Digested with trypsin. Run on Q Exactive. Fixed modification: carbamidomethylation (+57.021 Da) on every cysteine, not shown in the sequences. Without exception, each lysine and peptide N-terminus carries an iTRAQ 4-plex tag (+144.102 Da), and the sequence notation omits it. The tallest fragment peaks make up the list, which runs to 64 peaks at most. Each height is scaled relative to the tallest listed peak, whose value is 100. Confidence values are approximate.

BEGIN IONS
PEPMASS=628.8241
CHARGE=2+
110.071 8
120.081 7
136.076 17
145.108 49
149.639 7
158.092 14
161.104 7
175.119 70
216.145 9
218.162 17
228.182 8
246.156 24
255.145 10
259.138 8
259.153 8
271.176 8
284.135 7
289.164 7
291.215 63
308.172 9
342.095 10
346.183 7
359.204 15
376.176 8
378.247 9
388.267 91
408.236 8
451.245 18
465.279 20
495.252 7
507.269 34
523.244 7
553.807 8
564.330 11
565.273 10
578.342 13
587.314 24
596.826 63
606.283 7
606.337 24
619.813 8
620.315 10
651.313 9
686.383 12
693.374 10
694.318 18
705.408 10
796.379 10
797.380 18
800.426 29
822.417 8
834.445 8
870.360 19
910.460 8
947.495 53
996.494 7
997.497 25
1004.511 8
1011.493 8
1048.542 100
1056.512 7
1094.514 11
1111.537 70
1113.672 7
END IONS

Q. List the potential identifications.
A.
1. TFNVVEM[Oxidation]TR - 0.99

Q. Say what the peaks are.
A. [(175.12, "y1 +R"), (651.31, "y5"), (1011.49, "y8 +FNV"), (246.16, "b1 +T"), (507.27, "b3 +FN"), (606.34, "b4 +V"), (705.41, "b5 +V"), (834.45, "b6 +E"), (158.09, "y1-NH3"), (259.14, "y2-NH3"), (359.20, "y3-CH4SO"), (587.31, "y5-CH4SO"), (686.38, "y6-CH4SO"), (800.43, "y7-CH4SO"), (947.50, "y8-CH4SO"), (218.16, "a1"), (578.34, "a4"), (596.83, "prec-CH4SO^2"), (620.32, "prec-NH3^2"), (120.08, "F immonium"), (145.11, "cleaved tag")]

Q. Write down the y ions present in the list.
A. y1, y5 and y8.